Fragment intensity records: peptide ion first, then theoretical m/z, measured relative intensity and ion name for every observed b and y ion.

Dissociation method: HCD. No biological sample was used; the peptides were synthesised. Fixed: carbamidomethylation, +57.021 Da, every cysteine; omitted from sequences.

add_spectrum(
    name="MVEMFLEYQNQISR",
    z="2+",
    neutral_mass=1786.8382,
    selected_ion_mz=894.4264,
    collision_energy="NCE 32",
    peaks=[(175.12,14,"y1"),(231.12,65,"b2"),(262.15,31,"y2"),(360.16,100,"b3"),(375.24,13,"y3"),(454.73,1,"y7++"),(491.20,16,"b4"),(503.29,9,"y4"),(519.25,1,"y8++"),(617.34,31,"y5"),(638.27,7,"b5"),(649.33,1,"y10++"),(745.40,33,"y6"),(751.35,3,"b6"),(880.39,2,"b7"),(908.46,80,"y7"),(1037.50,88,"y8"),(1043.46,1,"b8"),(1150.59,78,"y9"),(1171.52,1,"b9"),(1297.65,56,"y10"),(1428.69,24,"y11"),(1557.74,20,"y12"),(1656.81,1,"y13")]
)

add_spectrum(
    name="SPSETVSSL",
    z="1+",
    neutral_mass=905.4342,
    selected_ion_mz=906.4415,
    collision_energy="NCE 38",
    peaks=[(185.09,100,"b2"),(219.13,9,"y2"),(272.12,49,"b3"),(401.17,33,"b4"),(502.21,27,"b5")]
)

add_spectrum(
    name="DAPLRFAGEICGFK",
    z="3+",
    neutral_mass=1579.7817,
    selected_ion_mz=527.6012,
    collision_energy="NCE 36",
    peaks=[(147.11,25,"y1"),(187.07,21,"b2"),(256.12,1,"y4++"),(294.18,17,"y2"),(312.66,2,"y5++"),(351.20,26,"y3"),(386.21,15,"b7++"),(511.23,50,"y4"),(553.31,3,"b5"),(592.80,14,"y10++"),(624.32,24,"y5"),(649.34,54,"y11++"),(697.87,100,"y12++"),(753.36,5,"y6"),(771.41,57,"b7"),(810.38,17,"y7"),(828.44,1,"b8"),(881.42,3,"y8"),(957.48,3,"b9"),(1028.49,7,"y9")]
)

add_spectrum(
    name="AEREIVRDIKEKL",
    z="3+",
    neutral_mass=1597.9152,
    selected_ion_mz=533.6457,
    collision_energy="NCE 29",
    peaks=[(132.10,21,"y1"),(201.09,4,"b2"),(260.20,40,"y2"),(315.71,2,"y5++"),(357.19,3,"b3"),(389.24,10,"y3"),(427.75,11,"b7++"),(485.26,51,"b8++"),(486.23,8,"b4"),(500.81,2,"y8++"),(517.33,5,"y4"),(541.80,10,"b9++"),(557.35,11,"y9++"),(599.31,4,"b5"),(605.85,83,"b10++"),(621.87,4,"y10++"),(630.42,6,"y5"),(670.37,100,"b11++"),(698.38,2,"b6"),(734.42,43,"b12++"),(745.45,3,"y6")]
)

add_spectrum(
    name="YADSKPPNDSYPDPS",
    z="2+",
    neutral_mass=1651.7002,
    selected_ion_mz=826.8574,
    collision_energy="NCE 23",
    peaks=[(203.10,100,"y2"),(235.11,8,"b2"),(318.13,4,"y3"),(350.13,8,"b3"),(415.18,85,"y4"),(437.17,15,"b4"),(494.72,1,"b9++"),(538.24,1,"b10++"),(565.26,32,"b5"),(578.25,7,"y5"),(608.78,1,"y11++"),(619.77,3,"b11++"),(652.29,2,"y12++"),(662.31,2,"b6"),(665.28,2,"y6"),(668.30,2,"b12++"),(709.81,4,"y13++"),(725.81,9,"b13++"),(745.33,1,"y14++"),(759.37,1,"b7"),(774.34,3,"b14++"),(780.30,1,"y7"),(873.41,2,"b8"),(894.35,1,"y8"),(988.44,3,"b9"),(991.40,1,"y9"),(1075.47,5,"b10"),(1088.45,38,"y10"),(1216.55,4,"y11"),(1238.53,45,"b11"),(1303.58,2,"y12"),(1335.59,1,"b12"),(1418.61,4,"y13"),(1450.61,24,"b13"),(1489.64,1,"y14")]
)

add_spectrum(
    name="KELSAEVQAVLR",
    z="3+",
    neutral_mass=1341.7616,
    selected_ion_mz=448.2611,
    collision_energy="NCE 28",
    peaks=[(175.12,12,"y1"),(194.14,2,"y3++"),(229.66,2,"y4++"),(258.14,2,"b2"),(288.20,20,"y2"),(293.69,7,"y5++"),(329.67,6,"b6++"),(343.22,6,"y6++"),(371.23,5,"b3"),(379.21,6,"b7++"),(387.27,33,"y3"),(407.74,1,"y7++"),(443.24,3,"b8++"),(458.31,100,"y4"),(478.76,2,"b9++"),(529.30,21,"b5"),(586.37,67,"y5"),(658.34,86,"b6"),(685.44,7,"y6"),(757.41,21,"b7"),(814.48,1,"y7"),(885.47,3,"b8"),(956.50,2,"b9")]
)

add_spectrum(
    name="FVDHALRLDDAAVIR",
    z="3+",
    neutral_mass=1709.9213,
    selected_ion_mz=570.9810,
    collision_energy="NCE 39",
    peaks=[(175.12,80,"y1"),(194.14,1,"y3++"),(247.14,12,"b2"),(250.12,1,"b4++"),(288.20,12,"y2"),(362.17,3,"b3"),(387.27,11,"y3"),(420.23,3,"b7++"),(458.31,17,"y4"),(499.23,4,"b4"),(514.80,10,"y9++"),(529.35,78,"y5"),(534.29,2,"b9++"),(571.34,35,"y10++"),(591.80,6,"b10++"),(606.86,96,"y11++"),(627.32,7,"b11++"),(644.37,36,"y6"),(662.84,3,"b12++"),(675.39,100,"y12++"),(683.35,1,"b6"),(712.37,1,"b13++"),(732.90,55,"y13++"),(759.40,14,"y7"),(782.43,14,"y14++"),(839.45,1,"b7"),(872.48,17,"y8"),(1182.59,1,"b10"),(1324.66,1,"b12")]
)

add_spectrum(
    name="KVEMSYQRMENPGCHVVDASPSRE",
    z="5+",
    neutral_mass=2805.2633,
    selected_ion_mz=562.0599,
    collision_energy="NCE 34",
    peaks=[(148.06,27,"y1"),(228.17,4,"b2"),(244.63,45,"y4++"),(244.63,45,"b4++"),(288.14,4,"y5++"),(288.15,4,"b5++"),(304.16,2,"y2"),(357.21,2,"b3"),(391.19,26,"y3"),(488.25,100,"y4"),(488.25,100,"b4"),(511.76,2,"b8++"),(548.77,1,"y10++"),(575.29,15,"b5"),(577.28,2,"b9++"),(616.60,14,"b15+++"),(641.80,5,"b10++"),(646.32,3,"y6"),(649.63,8,"b16+++"),(682.65,3,"b17+++"),(690.31,3,"y18+++"),(698.82,9,"b11++"),(705.83,2,"y13++"),(720.99,25,"b18+++"),(744.67,3,"y19+++"),(744.67,3,"b19+++"),(775.86,4,"b13++"),(855.87,8,"b14++"),(860.37,2,"y22+++"),(924.40,4,"b15++")]
)

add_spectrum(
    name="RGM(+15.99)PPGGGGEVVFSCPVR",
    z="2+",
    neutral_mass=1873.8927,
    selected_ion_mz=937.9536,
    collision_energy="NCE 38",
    peaks=[(175.12,100,"y1"),(214.13,7,"b2"),(361.17,7,"b3"),(371.24,34,"y3"),(531.27,9,"y4"),(618.30,11,"y5"),(709.35,9,"y14++"),(757.87,65,"y15++"),(765.37,8,"y6"),(831.39,9,"y16++"),(912.40,9,"b10"),(963.51,25,"y8"),(1110.54,7,"b12"),(1206.59,8,"y11"),(1263.61,14,"y12"),(1320.64,25,"y13"),(1417.69,30,"y14"),(1514.74,37,"y15")]
)

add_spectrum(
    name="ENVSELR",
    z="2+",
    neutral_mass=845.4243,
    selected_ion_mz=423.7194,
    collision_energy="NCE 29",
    peaks=[(175.12,14,"y1"),(244.09,14,"b2"),(252.64,1,"y4++"),(288.20,40,"y2"),(302.18,1,"y5++"),(343.16,1,"b3"),(417.25,30,"y3"),(504.28,100,"y4"),(603.35,30,"y5"),(717.39,6,"y6")]
)

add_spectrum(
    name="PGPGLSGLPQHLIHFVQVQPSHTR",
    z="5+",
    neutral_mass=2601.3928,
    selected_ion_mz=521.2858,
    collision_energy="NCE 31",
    peaks=[(155.08,15,"b2"),(175.12,4,"y1"),(207.12,3,"y3++"),(276.17,4,"y2"),(299.16,17,"y5++"),(309.16,7,"b4"),(413.23,12,"y3"),(422.24,9,"b5"),(445.90,2,"y11+++"),(468.93,2,"b14+++"),(476.75,3,"y8++"),(500.26,10,"y4"),(509.27,2,"b6"),(517.95,4,"b15+++"),(521.28,15,"b11++"),(526.29,2,"y9++"),(566.29,21,"b7"),(566.98,3,"y14+++"),(577.82,5,"b12++"),(593.66,10,"b17+++"),(597.31,100,"y5"),(599.82,3,"y10++"),(626.68,1,"b18+++"),(634.36,2,"b13++"),(642.01,19,"y16+++"),(668.35,6,"y11++"),(669.37,2,"b19+++"),(679.38,13,"b8"),(679.71,1,"y17+++"),(698.72,1,"y18+++"),(702.89,7,"b14++"),(724.89,3,"y12++"),(725.37,19,"y6"),(727.73,4,"y19+++"),(776.42,2,"b22+++"),(776.43,2,"b15++"),(776.43,2,"b9"),(781.43,3,"y13++"),(824.44,14,"y7"),(825.96,6,"b16++"),(849.96,8,"y14++"),(889.99,6,"b17++"),(904.49,3,"b10"),(952.50,10,"y8"),(962.52,4,"y16++"),(1051.56,4,"y9"),(1198.63,2,"y10"),(1267.72,2,"b13"),(1335.69,1,"y11")]
)

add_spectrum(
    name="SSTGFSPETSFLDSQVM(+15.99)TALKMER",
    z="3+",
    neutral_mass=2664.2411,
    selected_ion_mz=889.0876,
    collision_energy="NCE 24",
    peaks=[(175.07,2,"b2"),(175.12,4,"y1"),(333.14,4,"b4"),(480.21,9,"b5"),(567.24,7,"b6"),(655.33,1,"y11++"),(712.85,3,"y12++"),(769.39,4,"y13++"),(842.92,5,"y14++"),(886.44,8,"y15++"),(936.96,7,"y16++"),(995.50,2,"y8"),(1001.48,5,"y17++"),(1050.01,100,"y18++"),(1093.53,58,"y19++"),(1167.06,12,"y20++"),(1195.57,16,"y21++"),(1246.07,3,"b23++"),(1246.10,3,"y22++"),(1309.66,3,"y11"),(1424.69,2,"y12")]
)